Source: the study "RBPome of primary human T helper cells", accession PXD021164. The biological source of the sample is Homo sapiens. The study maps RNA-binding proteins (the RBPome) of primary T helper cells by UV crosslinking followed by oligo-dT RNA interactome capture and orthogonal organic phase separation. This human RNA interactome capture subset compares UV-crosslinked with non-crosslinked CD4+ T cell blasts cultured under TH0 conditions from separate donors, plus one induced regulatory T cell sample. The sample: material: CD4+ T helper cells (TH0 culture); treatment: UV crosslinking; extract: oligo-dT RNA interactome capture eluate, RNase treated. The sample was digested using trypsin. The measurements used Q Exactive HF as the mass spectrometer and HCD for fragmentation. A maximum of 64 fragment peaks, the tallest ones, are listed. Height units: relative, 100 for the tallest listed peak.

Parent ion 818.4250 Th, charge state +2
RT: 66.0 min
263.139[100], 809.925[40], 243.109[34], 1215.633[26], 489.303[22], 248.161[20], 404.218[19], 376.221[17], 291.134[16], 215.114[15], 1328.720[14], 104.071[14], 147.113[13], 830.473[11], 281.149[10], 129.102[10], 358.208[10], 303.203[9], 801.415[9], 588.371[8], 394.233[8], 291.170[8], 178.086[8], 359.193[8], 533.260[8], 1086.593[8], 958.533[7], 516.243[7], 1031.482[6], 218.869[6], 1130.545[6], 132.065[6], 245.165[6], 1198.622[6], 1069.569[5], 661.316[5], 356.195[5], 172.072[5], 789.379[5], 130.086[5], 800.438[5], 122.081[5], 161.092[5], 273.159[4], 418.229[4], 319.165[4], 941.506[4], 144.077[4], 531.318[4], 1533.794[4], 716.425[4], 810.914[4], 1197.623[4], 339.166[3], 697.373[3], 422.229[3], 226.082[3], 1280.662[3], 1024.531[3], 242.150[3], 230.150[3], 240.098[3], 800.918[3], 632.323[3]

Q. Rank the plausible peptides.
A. (cam)-NALQQENHIIDGVK
Estimated confidence: highly likely
Not ruled out: none

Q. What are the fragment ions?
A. 129.102 -> y1-H2O, 130.086 -> y1-NH3, 144.077 -> a1, 147.113 -> y1, 172.072 -> b1, 215.114 -> a2, 226.082 -> b2-NH3, 243.109 -> b2, 303.203 -> y3, 339.166 -> b3-NH3, 356.195 -> b3, 418.229 -> y4, 531.318 -> y5, 632.323 -> y11-NH3^2, 697.373 -> y12^2, 1024.531 -> y9, 1280.662 -> y11